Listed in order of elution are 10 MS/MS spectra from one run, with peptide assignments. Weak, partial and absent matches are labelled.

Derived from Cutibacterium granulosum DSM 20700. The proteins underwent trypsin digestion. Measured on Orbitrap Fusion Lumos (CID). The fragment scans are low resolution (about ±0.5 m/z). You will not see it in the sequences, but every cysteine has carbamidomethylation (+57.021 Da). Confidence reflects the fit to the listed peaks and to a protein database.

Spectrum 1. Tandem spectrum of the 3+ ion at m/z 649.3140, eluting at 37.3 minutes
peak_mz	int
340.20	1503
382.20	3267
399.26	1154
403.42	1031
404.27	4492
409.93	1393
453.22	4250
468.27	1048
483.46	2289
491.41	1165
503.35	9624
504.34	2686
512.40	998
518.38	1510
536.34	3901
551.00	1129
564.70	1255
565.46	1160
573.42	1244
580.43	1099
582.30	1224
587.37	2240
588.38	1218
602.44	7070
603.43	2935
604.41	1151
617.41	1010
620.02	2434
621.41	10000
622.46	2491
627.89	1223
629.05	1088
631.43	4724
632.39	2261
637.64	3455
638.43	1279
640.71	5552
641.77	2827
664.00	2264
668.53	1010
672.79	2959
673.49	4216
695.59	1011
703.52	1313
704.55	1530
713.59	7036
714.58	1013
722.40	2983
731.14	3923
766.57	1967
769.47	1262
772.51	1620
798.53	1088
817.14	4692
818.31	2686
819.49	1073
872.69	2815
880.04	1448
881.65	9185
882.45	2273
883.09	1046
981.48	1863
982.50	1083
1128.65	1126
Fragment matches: y4 at 404.27, y5 at 503.35, y6 at 602.44, y7 at 703.52, y8^2 at 409.93, y9^2 at 483.46, y12^2 at 637.64, y13^2 at 695.59, y14^2 at 731.14, y15^2 at 766.57, y16^2 at 817.14, y17^2 at 881.65, b10 at 981.48, b10^2 at 491.41, b13^2 at 672.79, b5-H2O at 468.27, b13-H2O^2 at 664.00, b14-H2O^2 at 713.59, y5+i at 504.34, y6+i at 603.43, b10+i at 982.50
Suggested sequence: ALETAADHGDFN[Deamidated]TVVSAAR 0.95
Elemental formula: C82H128N24O31
Bonds covered: 12 of 18
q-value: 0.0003
Order not shown by the fragments: A1-L2, H8-D10, S16-R19

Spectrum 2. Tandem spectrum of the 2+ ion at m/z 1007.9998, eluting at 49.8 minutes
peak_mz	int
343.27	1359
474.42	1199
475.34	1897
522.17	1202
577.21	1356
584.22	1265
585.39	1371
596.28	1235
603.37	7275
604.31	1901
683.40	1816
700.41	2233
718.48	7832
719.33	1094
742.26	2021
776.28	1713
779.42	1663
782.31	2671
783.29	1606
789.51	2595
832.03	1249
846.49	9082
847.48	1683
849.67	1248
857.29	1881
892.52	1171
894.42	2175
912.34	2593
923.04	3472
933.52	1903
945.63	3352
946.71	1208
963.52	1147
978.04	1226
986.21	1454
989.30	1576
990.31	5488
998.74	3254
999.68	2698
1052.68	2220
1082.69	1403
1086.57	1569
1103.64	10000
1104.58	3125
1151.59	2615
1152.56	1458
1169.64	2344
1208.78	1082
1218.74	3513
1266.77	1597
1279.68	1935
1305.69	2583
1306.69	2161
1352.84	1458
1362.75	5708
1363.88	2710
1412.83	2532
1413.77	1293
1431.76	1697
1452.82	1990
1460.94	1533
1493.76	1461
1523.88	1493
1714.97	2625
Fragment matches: y4 at 475.34, y5 at 603.37, y6 at 718.48, y7 at 789.51, y8 at 846.49, y9 at 945.63, y11 at 1103.64, y12 at 1218.74, y13 at 1305.69, y14 at 1362.75, y15 at 1493.76, y17^2 at 849.67, y18^2 at 923.04, b9 at 912.34, b12 at 1169.64, y3-H2O at 343.27, y5-H2O at 585.39, y6-H2O at 700.41, b8-H2O at 779.42, b9-H2O at 894.42, b12-H2O at 1151.59, b14-H2O at 1279.68, precursor-H2O^2 at 998.74, y5+i at 604.31, y6+i at 719.33, y8+i at 847.48, y9+i at 946.71, y11+i at 1104.58, b12-H2O+i at 1152.56, y13+i at 1306.69, y14+i at 1363.88
Suggested sequence: AVFFGMGSDGTVGAN[Deamidated]KNTIK 0.55; AVFFGMGSDGTVGANKN[Deamidated]TIK 0.10; something unlisted 0.35
Localization is not certain.

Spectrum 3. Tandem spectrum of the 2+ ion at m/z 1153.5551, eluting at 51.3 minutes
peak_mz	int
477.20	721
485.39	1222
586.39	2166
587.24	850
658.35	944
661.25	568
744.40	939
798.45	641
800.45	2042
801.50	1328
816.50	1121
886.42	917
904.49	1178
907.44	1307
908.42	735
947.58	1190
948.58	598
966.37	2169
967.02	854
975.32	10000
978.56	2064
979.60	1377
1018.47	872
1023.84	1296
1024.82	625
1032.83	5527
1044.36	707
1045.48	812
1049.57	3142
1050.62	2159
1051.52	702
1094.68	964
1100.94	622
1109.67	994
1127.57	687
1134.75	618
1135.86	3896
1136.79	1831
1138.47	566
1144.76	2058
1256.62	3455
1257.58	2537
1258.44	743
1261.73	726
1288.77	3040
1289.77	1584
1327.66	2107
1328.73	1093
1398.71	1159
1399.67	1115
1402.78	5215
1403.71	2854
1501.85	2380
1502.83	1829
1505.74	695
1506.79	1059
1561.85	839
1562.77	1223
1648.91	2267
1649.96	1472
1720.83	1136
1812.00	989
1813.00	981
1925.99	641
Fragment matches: y5 at 586.39, y7 at 816.50, y8 at 947.58, y9 at 1094.68, y11 at 1288.77, y12 at 1402.78, y13 at 1501.85, y14 at 1648.91, y15 at 1812.00, y16^2 at 975.32, y17^2 at 1032.83, b5 at 658.35, b7 at 904.49, b8 at 1018.47, b14 at 1720.83, y7-H2O at 798.45, y10-NH3 at 1134.75, b4-H2O at 477.20, b7-H2O at 886.42, b9-NH3 at 1138.47, a9 at 1127.57, precursor-H2O^2 at 1144.76, y5+i at 587.24, y8+i at 948.58, y11+i at 1289.77, y12+i at 1403.71, y13+i at 1502.83, y14+i at 1649.96, y15+i at 1813.00
Suggested sequence: IEN[Deamidated]HYFVNHGFMTEGQLIR 0.90
Elemental formula: C104H152N28O30S
Bonds covered: 11 of 18
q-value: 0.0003
Order not shown by the fragments: I1-E2, H9-G10, T13-E14, G15-R19

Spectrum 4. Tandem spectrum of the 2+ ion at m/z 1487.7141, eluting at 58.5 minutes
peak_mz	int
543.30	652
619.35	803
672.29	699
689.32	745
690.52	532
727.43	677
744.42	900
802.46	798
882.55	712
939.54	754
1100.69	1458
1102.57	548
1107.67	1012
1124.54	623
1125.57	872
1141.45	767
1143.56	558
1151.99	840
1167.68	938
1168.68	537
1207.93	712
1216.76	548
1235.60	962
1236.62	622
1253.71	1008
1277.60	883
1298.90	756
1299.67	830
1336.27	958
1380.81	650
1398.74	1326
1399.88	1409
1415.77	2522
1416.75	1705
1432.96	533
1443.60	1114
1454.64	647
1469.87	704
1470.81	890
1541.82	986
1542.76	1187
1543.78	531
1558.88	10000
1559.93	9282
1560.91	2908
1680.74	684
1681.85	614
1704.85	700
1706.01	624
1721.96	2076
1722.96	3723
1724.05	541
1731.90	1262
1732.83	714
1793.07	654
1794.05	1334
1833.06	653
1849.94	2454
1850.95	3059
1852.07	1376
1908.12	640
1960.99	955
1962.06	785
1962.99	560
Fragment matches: y8 at 802.46, y9 at 939.54, y11 at 1167.68, y12 at 1298.90, y14 at 1558.88, y15 at 1721.96, y16 at 1793.07, y17 at 1849.94, y22^2 at 1216.76, b4 at 543.30, b5 at 672.29, b7 at 882.55, b9 at 1125.57, b11 at 1253.71, b12 at 1416.75, y14-NH3 at 1541.82, y15-NH3 at 1704.85, y17-NH3 at 1833.06, y18-H2O at 1960.99, b9-H2O at 1107.67, b11-H2O at 1235.60, b12-H2O at 1398.74, y11+i at 1168.68, y14+i at 1559.93, y15-NH3+i at 1706.01, y17+i at 1850.95
Suggested sequence: WVQEEPINQ[Deamidated]GAYPYMNNHLAAELSAK 0.45; WVQEEPIN[Deamidated]QGAYPYMNNHLAAELSAK 0.30; WVQEEPINQGAYPYMNN[Deamidated]HLAAELSAK 0.05; something unlisted 0.20
Localization is not certain.

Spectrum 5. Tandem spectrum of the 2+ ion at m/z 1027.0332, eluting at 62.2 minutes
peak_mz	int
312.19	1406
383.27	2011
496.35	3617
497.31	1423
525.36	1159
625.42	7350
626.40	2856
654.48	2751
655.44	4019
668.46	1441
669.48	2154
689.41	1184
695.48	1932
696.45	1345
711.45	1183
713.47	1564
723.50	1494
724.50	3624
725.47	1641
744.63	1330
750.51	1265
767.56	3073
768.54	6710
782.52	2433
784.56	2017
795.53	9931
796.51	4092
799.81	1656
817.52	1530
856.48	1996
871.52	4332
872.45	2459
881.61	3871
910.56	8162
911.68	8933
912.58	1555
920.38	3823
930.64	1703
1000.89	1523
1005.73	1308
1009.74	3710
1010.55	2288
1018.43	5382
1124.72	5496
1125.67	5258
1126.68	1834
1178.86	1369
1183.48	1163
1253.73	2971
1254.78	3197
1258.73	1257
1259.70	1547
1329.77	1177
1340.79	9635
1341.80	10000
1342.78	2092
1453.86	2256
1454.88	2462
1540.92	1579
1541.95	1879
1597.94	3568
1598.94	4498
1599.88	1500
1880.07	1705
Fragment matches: y2 at 312.19, y3 at 383.27, y4 at 496.35, y5 at 625.42, y6 at 724.50, y7 at 795.53, y8 at 910.56, y10 at 1124.72, y11 at 1253.73, y12 at 1340.79, y13 at 1453.86, y14 at 1540.92, y15 at 1597.94, y15^2 at 799.81, y17^2 at 920.38, b7 at 713.47, b12 at 1258.73, b13 at 1329.77, b7-H2O at 695.48, b8-H2O at 782.52, precursor-H2O^2 at 1018.43, y4+i at 497.31, y5+i at 626.40, y6+i at 725.47, y7+i at 796.51, y12+i at 1341.80, y13+i at 1454.88, y14+i at 1541.95
Suggested sequence: VN[Deamidated]QIGSLSETIDAVELAHR 0.20; VNQ[Deamidated]IGSLSETIDAVELAHR 0.15; something unlisted 0.65
Localization is not certain.

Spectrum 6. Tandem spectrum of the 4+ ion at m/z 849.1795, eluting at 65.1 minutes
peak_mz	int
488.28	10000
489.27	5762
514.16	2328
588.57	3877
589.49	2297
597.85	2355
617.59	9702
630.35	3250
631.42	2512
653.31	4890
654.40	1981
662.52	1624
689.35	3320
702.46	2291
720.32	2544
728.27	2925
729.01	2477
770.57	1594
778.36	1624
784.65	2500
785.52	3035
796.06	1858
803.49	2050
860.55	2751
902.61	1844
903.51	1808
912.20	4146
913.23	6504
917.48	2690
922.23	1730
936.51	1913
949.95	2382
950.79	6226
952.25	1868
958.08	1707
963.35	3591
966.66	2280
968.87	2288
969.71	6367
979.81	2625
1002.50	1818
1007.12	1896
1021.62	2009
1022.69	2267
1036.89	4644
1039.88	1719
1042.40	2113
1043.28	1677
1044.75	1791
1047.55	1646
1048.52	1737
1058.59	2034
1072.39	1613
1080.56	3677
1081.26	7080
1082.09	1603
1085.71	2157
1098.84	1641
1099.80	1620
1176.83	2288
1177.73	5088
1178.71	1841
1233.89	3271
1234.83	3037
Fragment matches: y6 at 588.57, y7 at 689.35, y10 at 1080.56, y11 at 1177.73, y16^2 at 796.06, b12^2 at 630.35, b18^2 at 902.61, y11+i at 1178.71
Suggested sequence: SVAMTEAQLKAEAEGAESTAIAGPIN[Deamidated]YTVTVGGR 0.45; SVAMTEAQLKAEAEGAESTAIAGPINYTVTVGGR isolated at M+1 0.20; something unlisted 0.35
The extra dalton could be deamidation or an isotope peak.

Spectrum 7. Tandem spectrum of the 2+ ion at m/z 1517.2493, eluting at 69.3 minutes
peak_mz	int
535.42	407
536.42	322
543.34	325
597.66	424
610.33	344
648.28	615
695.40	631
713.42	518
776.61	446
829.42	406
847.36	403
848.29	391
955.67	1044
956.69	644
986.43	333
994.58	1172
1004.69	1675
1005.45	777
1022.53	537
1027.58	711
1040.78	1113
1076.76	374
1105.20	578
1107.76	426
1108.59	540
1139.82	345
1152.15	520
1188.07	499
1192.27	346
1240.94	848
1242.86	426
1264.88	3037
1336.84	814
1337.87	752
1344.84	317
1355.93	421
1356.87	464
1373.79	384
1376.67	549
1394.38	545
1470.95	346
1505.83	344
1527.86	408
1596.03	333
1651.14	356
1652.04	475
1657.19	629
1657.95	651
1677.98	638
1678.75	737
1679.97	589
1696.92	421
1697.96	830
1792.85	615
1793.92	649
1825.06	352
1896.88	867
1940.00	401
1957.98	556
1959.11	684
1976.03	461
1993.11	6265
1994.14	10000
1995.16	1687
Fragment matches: y6 at 776.61, y8 at 994.58, y9 at 1107.76, y11 at 1336.84, y14 at 1596.03, y15 at 1696.92, y17 at 1896.88, y18 at 1994.14, y23^2 at 1264.88, b10 at 1040.78, b17 at 1697.96, y18-H2O at 1976.03, b7-H2O at 713.42, b10-H2O at 1022.53, y18+i at 1995.16
Suggested sequence: TTDSTPQPVIPAQ[Deamidated]TSGDTQLFAQSWISR 0.55; TTDSTPQPVIPAQTSGDTQ[Deamidated]LFAQSWISR 0.25; something unlisted 0.20
Localization is not certain.

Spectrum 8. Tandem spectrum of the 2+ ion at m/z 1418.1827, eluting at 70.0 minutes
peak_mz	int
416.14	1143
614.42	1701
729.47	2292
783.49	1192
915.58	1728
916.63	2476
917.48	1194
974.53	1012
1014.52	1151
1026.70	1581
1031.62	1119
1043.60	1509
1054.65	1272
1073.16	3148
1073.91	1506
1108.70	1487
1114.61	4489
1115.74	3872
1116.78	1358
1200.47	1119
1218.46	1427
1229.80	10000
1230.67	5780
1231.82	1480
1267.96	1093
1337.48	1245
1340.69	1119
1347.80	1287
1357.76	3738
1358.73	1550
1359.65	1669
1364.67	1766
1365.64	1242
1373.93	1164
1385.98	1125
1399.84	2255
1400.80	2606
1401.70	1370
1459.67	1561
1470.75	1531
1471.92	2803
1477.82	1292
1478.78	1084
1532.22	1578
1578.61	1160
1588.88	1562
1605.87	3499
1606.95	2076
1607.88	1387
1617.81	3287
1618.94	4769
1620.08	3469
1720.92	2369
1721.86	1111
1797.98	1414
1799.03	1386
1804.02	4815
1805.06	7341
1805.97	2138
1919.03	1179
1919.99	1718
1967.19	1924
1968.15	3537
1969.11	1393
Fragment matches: y6 at 614.42, y7 at 729.47, y9 at 915.58, y10 at 1043.60, y11 at 1114.61, y12 at 1229.80, y13 at 1357.76, y14 at 1470.75, y15 at 1617.81, y17 at 1804.02, y18 at 1967.19, b10 at 1031.62, b13 at 1364.67, b14 at 1477.82, b15 at 1605.87, b16 at 1720.92, b18 at 1919.99, y10-NH3 at 1026.70, y13-NH3 at 1340.69, b10-NH3 at 1014.52, b12-NH3 at 1200.47, b15-NH3 at 1588.88, y11+i at 1115.74, y12+i at 1230.67, y13+i at 1358.73, b13+i at 1365.64, b14+i at 1478.78, b15+i at 1606.95, b16+i at 1721.86
Suggested sequence: NPATGANELYGEFLQN[Deamidated]AQGEDVVAGIR isolated at M+1 0.85; something unlisted 0.15
Elemental formula: C122H188N34O44
Bonds covered: 11 of 26
Order not shown by the fragments: N1-L9, G11-E12, G19-E20, V22-R27

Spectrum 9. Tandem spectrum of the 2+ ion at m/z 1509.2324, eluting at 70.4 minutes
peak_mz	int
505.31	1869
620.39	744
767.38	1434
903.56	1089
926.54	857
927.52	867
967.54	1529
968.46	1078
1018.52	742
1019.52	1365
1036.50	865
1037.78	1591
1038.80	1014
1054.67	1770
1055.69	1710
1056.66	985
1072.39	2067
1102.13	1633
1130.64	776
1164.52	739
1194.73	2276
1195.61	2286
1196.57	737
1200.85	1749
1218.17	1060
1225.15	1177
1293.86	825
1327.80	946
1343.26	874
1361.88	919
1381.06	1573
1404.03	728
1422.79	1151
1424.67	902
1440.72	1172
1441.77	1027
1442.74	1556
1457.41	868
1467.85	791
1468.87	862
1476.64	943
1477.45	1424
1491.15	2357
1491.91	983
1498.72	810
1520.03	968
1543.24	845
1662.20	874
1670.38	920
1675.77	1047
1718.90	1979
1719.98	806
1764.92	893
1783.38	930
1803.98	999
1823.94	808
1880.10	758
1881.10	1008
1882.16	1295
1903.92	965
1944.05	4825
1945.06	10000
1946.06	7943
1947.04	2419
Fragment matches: y5 at 505.31, y6 at 620.39, y7 at 767.38, y9 at 967.54, y11 at 1194.73, y13 at 1440.72, y18 at 1944.05, y19^2 at 1036.50, y13-H2O at 1422.79, b10-H2O at 926.54, b10-NH3 at 927.52, b11-H2O at 1054.67, b18-H2O at 1803.98, y9+i at 968.46, y13+i at 1441.77
Suggested sequence: LGGTGVATWTQPEGGYFVNLTVM[Oxidation]DGTATR isolated at M+2 0.65; LGGTGVATWTQPEGGYFVN[Deamidated]LTVM[Oxidation]DGTATR isolated at M+1 0.25
The extra dalton could be deamidation or an isotope peak.
Source protein: Aminotransferase (H641_09320, U1GA28)
Species: Cutibacterium granulosum

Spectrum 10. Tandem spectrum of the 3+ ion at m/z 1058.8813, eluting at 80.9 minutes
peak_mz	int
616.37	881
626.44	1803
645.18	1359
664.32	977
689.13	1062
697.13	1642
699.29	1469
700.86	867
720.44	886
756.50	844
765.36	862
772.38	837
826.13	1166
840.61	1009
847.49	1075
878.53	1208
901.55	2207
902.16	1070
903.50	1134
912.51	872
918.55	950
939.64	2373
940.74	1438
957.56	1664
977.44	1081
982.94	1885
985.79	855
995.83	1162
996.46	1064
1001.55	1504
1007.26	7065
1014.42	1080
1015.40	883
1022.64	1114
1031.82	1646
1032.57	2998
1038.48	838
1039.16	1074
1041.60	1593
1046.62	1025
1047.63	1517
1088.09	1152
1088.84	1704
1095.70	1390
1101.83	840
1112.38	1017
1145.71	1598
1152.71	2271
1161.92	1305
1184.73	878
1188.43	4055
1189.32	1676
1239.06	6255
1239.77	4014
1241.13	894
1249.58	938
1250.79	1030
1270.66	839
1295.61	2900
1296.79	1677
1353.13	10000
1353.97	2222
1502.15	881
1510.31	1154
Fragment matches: y9 at 901.55, y10 at 1014.42, y12 at 1250.79, y19^2 at 939.64, y22^2 at 1088.09, y23^2 at 1152.71, y24^2 at 1188.43, y25^2 at 1239.06, y27^2 at 1353.13, y30^3 at 1007.26, b7 at 699.29, b12 at 1184.73, y10-H2O or y20^2 at 996.46, b21-H2O^2 or y21-H2O^2 at 1022.64, y21^2 or b21^2 at 1031.82, y10+i at 1015.40
Suggested sequence: GVAN[Deamidated]QDLTAELALDLSVAAAHVLGEAGAFGHR 0.10; GVANQDLTAELALDLSVAAAHVLGEAGAFGHR isolated at M+1 0.10; GVANQ[Deamidated]DLTAELALDLSVAAAHVLGEAGAFGHR 0.10; something unlisted 0.70